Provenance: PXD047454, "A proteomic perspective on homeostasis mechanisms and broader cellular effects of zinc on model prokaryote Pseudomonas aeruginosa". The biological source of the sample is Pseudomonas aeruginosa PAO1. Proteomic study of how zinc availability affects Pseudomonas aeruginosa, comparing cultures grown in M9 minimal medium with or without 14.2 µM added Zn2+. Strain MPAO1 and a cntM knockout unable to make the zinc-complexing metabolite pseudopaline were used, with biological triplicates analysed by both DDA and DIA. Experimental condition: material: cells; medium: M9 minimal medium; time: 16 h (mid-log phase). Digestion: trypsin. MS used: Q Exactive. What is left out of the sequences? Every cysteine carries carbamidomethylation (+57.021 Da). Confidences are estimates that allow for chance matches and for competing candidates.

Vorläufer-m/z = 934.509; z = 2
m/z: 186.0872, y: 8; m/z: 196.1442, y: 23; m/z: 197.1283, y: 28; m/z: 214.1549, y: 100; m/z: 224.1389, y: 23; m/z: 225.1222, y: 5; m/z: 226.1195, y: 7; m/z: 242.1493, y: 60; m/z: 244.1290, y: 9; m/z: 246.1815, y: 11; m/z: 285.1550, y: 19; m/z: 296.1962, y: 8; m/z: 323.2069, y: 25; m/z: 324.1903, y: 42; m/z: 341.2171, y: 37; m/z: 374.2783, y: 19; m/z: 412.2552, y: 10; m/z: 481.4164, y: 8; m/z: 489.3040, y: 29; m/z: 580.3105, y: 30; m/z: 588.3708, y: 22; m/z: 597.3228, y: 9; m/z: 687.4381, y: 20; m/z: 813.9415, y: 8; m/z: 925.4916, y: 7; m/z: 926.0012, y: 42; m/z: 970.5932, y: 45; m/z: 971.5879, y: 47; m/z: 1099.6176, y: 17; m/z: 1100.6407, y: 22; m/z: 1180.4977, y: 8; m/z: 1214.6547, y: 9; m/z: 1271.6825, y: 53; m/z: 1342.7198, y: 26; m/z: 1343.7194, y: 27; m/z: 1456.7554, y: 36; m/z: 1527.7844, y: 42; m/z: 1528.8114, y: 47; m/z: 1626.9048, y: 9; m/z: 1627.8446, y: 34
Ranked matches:
1) QIVANAGDEPSVVVDKVK | near certain, 99%
Share of listed intensity explained: 80% | Cleavages seen: 12 of 17 | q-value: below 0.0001 | Protein: Chaperonin GroEL (groEL, P30718) | Position in protein: 453-470 | Observed mass: 1867.003 Da | Residues whose order the peaks leave open: Q1-I2, D8-E9, P10-V12, V17-K18
Assigned peaks: 186.0872 (int(AN)); 214.1549 (a2); 224.1389 (b2-H2O); 225.1222 (b2-NH3); 242.1493 (b2); 244.1290 (int(DK)); 246.1815 (y2); 285.1550 (int(VAN)); 323.2069 (b3-H2O); 324.1903 (b3-NH3); 341.2171 (b3); 374.2783 (y3); 412.2552 (b4); 489.3040 (y4); 580.3105 (b6-NH3); 588.3708 (y5); 597.3228 (int(PSVVVD)); 687.4381 (y6); 813.9415 (y16^2+); 925.4916 (precursor-H2O^2+); 926.0012 (precursor-NH3^2+); 970.5932 (y9); 971.5879 (y9 13C); 1214.6547 (y11); 1271.6825 (y12); 1342.7198 (y13); 1343.7194 (y13 13C); 1456.7554 (y14); 1527.7844 (y15)